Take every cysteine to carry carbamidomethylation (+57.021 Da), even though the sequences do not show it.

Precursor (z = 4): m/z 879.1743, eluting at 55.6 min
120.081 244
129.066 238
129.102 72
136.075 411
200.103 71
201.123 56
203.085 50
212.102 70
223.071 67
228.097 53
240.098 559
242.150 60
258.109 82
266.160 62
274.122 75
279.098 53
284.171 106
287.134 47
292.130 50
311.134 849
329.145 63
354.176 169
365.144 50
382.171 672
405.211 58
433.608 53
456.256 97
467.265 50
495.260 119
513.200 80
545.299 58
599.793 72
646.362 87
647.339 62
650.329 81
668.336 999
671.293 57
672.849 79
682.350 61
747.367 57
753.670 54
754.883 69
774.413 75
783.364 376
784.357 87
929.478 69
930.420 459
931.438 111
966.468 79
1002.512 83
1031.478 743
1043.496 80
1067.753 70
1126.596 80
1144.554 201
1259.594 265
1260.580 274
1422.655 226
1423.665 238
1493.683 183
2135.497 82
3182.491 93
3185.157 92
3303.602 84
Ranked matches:
1) [Acetyl]-WTSKPEPSTREQFLQYAYDITFDPDTAHK	90%
Monoisotopic mass: 3512.6525 Da; Protein match: Tripartite motif-containing protein 16 (TRIM16, O95361); Residues: 356-384; Taxon: Homo sapiens
Assignments:
284.171 y2 +HK
456.256 y4 +TA
668.336 y6 +PD
783.364 y7 +D
930.420 y8 +F
1031.478 y9 +T
1144.554 y10 +I
1259.594 y11 +D
1422.655 y12 +Y
1493.683 y13 +A
1423.665 b23^2
129.102 y1-H2O
266.160 y2-H2O
650.329 y6-H2O
240.098 internal EQ-H2O
242.150 internal LQ
258.109 internal EQ
279.098 internal YD
292.130 internal QY
405.211 internal LQY
513.200 internal YAYD
120.081 immonium F
136.075 immonium Y

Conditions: The analysed material came from Homo sapiens. The technique used to fragment the peptides was HCD.